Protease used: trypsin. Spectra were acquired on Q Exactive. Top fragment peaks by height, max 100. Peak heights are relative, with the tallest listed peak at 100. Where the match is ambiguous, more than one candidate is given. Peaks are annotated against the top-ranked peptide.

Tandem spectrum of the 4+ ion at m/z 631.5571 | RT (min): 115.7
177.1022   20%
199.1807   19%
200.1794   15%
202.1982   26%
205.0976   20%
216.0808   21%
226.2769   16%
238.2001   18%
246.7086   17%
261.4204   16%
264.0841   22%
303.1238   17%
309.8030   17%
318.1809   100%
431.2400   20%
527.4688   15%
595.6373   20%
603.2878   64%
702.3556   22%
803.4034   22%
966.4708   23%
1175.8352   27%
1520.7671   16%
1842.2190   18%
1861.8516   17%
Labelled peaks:
  431.24 y3 +HFK
  603.29 y5 +GD
  702.36 y6 +V
  803.40 y7 +T
  966.47 y8 +Y
  205.10 b2 +FG
  318.18 b3 +I
  177.10 a2
Best hit: FGIIC[Carbamidomethyl]MEDLVHEIYTVGDHFK (0.90)
PTMs: carbamidomethylation on C5 | Molecular formula: C115H171N27O33S2 | Theoretical neutral mass: 2522.1974 Da | Matched intensity: 48% | Cleavages seen: 7 of 20 | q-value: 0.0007 | Neutral mass: 2522.199 Da | Residues the ladder does not order: F1-G2, I4-I13, G17-D18, H19-K21